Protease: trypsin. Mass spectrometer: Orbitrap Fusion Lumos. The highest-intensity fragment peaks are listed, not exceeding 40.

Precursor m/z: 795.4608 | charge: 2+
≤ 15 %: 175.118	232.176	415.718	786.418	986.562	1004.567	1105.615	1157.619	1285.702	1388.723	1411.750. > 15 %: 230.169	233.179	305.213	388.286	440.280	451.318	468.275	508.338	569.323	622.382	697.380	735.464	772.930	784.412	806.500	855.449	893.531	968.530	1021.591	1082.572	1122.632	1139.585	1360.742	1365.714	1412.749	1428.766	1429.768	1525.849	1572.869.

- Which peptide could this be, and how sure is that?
  [+304.2071]-YTQSALNGK[+304.2071] (almost certain)

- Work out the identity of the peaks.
  468.275 [b1], 855.449 [b5], 622.382 [y3], 508.338 [y2], 305.213 [tag ion], 968.530 [b6], 451.318 [y1], 1082.572 [b7], 735.464 [y4], 1122.632 [y8], 784.412 [b4], 893.531 [y6], 440.280 [a1], 806.500 [y5], 697.380 [b3], 569.323 [b2], 1021.591 [y7], 1139.585 [b8], 1105.615 [y8-NH3], 1004.567 [y7-NH3]

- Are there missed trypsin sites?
  No missed cleavages.

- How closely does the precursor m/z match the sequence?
  Theoretical m/z = 795.4608, thus error = 0.0 ppm.

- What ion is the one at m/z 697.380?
  At m/z 697.380: b3, corresponding to the first 3 residues (YTQ), charge 1+.

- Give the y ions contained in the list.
  y1, y2, y3, y4, y5, y6, y7 and y8.